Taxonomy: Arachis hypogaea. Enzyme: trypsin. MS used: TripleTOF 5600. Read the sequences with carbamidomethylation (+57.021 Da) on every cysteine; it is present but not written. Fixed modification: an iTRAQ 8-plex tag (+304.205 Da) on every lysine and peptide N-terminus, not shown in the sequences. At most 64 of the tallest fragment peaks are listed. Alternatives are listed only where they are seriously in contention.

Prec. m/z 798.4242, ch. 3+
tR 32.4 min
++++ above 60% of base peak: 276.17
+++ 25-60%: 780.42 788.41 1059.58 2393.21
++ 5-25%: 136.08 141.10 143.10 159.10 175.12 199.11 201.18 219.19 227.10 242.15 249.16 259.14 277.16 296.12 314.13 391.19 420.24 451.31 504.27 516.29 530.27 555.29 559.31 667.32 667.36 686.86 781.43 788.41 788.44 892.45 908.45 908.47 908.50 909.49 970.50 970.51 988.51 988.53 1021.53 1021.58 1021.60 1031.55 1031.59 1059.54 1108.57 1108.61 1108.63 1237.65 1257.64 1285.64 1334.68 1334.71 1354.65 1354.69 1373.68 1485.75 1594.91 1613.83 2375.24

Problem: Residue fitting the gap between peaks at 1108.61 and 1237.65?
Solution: The gap comes to 129.04. The residue that fits is glutamate (E), residue mass 129.04.

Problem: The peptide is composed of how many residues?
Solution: Number of residues: 18.

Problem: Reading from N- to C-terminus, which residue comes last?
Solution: Arginine (R).

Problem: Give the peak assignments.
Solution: 175.12 (y1 +R), 276.17 (y2 +T), 391.19 (y3 +D), 504.27 (y4 +L), 780.42 (y6 +LY), 908.47 (y7 +Q), 1021.58 (y8 +L), 1108.61 (y9 +S), 1237.65 (y10 +E), 1334.71 (y11 +P), 420.24 (b1 +D), 788.41 (b4 +RPD), 988.53 (b6 +LS), 1059.58 (b7 +A), 1285.64 (b9 +PE), 686.86 (b10++ +S), 1485.75 (b11 +L), 1613.83 (b12 +Q), 1059.54 (b16++), 259.14 (y2-NH3), 559.31 (b2-NH3), 970.51 (b6-H2O), 1354.69 (b10-H2O), 249.16 (int LY-CO), 277.16 (int LY), 296.12 (int PES-H2O), 314.13 (int PES), 136.08 (imm. Y)

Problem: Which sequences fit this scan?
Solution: DRPDLSAPESLQLYLDTR
Conf.: 99%

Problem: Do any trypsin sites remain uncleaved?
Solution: No, none.

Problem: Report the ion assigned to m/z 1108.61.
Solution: m/z 1108.61 is labelled y9, which refers to the last 9 residues (SLQLYLDTR), charge 1+.